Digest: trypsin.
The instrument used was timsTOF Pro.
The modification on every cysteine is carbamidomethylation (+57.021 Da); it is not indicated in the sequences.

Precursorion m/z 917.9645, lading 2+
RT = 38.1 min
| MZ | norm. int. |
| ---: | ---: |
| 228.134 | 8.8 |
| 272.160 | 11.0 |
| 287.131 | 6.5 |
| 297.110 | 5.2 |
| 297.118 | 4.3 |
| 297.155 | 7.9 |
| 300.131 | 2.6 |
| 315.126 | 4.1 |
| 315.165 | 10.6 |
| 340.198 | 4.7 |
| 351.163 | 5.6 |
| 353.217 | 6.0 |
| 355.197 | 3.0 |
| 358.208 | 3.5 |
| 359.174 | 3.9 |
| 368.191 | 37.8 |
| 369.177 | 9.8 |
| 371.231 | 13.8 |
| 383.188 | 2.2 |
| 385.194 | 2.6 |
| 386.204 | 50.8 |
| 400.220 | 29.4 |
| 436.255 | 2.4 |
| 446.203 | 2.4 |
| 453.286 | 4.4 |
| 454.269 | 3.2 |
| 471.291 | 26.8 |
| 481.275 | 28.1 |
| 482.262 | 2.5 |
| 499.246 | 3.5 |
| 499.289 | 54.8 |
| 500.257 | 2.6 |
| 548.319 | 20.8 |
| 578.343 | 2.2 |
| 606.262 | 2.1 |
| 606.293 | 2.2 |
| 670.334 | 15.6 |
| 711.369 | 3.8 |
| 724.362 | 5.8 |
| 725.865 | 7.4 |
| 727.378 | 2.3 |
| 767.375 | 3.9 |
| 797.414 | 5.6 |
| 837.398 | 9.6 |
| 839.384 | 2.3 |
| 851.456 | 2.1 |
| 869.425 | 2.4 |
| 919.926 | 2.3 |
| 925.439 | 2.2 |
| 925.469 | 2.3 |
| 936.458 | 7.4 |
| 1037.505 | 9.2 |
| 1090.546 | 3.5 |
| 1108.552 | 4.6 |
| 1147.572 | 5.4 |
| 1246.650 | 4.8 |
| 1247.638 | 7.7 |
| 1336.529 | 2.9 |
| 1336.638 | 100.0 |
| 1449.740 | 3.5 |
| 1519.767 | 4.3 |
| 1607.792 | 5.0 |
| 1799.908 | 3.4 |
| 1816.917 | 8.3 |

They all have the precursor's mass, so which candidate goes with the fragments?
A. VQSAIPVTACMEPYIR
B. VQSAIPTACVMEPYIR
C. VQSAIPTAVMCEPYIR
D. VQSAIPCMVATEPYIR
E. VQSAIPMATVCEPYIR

Option E.

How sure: 99%
Ion assignments:
548.32 y4
837.40 y6
936.46 y7
1037.51 y8
1108.55 y9
1336.64 y11
1449.74 y12
1607.79 y14
228.13 b2
315.17 b3
386.20 b4
499.29 b5
727.38 b7
1090.55 y9-H2O
297.16 b3-H2O
368.19 b4-H2O
369.18 b4-NH3
481.28 b5-H2O
482.26 b5-NH3
358.21 a4
471.29 a5
272.16 internal SAI
400.22 internal QSAI
500.26 internal PMATV